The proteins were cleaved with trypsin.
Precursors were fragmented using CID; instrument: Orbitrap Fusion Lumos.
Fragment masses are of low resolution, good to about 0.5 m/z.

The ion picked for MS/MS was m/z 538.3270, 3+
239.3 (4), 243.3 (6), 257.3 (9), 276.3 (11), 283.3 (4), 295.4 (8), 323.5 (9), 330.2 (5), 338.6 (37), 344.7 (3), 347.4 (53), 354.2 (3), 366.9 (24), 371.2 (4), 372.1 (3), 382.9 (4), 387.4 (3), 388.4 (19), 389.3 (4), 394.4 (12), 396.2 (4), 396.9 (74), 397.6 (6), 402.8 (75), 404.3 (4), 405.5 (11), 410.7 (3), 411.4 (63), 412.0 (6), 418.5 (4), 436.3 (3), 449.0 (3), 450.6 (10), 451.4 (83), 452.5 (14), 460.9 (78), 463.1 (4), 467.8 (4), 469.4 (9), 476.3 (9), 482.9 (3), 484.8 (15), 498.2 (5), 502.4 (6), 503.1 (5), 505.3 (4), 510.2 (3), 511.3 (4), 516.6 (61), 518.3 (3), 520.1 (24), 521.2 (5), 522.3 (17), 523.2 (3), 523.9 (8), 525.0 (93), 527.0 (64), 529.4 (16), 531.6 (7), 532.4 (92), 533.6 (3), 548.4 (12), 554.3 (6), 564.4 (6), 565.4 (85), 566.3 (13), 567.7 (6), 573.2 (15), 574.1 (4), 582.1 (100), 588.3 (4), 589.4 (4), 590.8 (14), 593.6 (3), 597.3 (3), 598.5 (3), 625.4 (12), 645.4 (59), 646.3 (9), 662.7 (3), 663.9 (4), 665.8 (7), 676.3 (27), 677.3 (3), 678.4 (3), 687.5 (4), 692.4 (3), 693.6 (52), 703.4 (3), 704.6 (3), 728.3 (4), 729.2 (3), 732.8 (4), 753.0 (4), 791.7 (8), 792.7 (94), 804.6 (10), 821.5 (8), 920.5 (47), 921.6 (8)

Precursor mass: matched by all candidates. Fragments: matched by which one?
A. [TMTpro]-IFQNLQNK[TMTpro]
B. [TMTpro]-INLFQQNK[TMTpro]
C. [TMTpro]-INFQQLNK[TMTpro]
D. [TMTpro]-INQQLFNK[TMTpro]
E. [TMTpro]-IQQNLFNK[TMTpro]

Option: B; peptide: [TMTpro]-INLFQQNK[TMTpro].

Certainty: 99%
Fragment assignments: 323.5 = b3 2+, 347.4 = y3 2+, 396.9 = b4 2+, 411.4 = y4 2+, 451.4 = y1, 452.5 = y1 isotope, 460.9 = b5 2+, 484.8 = y5 2+, 525.0 = b6 2+, 548.4 = y2-NH3, 565.4 = y2, 566.3 = y2 isotope, 573.2 = b7-H2O 2+, 582.1 = b7 2+, 645.4 = b3, 646.3 = b3 isotope, 693.6 = y3, 792.7 = b4, 821.5 = y4, 920.5 = b5, 921.6 = b5 isotope